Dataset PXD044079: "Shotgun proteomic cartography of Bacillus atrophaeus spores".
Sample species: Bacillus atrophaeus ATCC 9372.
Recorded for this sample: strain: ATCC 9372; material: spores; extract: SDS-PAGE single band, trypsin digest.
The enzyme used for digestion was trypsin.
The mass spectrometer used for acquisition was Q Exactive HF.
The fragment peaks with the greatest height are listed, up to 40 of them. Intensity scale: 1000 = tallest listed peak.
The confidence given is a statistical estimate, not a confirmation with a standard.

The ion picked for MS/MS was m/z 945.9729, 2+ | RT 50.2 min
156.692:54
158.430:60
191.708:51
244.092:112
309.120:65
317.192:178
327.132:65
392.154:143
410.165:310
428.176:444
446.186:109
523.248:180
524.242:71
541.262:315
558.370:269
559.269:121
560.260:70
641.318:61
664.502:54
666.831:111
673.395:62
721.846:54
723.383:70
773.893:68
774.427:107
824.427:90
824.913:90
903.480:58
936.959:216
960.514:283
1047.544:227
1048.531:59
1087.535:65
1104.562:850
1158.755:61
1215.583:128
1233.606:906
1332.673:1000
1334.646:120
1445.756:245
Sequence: ENTTIVEGSGETDKIAAR
Posterior probability: 0.99
Chemical formula: C77H131N23O32 | Calculated monoisotopic mass: 1889.9330 Da | Precursor mass error: -1.0 ppm | Intensity explained: 80% | Cleavages seen: 12 of 17 | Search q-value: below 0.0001 | Protein's organism: Bacillus atrophaeus | Measured neutral mass: 1889.931 Da
Annotated peaks:
244.092 → b2
317.192 → y3
327.132 → b3-H2O
428.176 → b4-H2O
446.186 → b4
541.262 → b5-H2O
558.370 → y5
559.269 → b5
641.318 → b6-NH3
666.831 → y13^2
673.395 → y6
723.383 → y14^2
773.893 → y15^2
824.427 → y16^2
903.480 → y8
936.959 → p-H2O^2
960.514 → y9
1047.544 → y10
1087.535 → y11-NH3
1104.562 → y11
1215.583 → y12-H2O
1233.606 → y12
1332.673 → y13
1445.756 → y14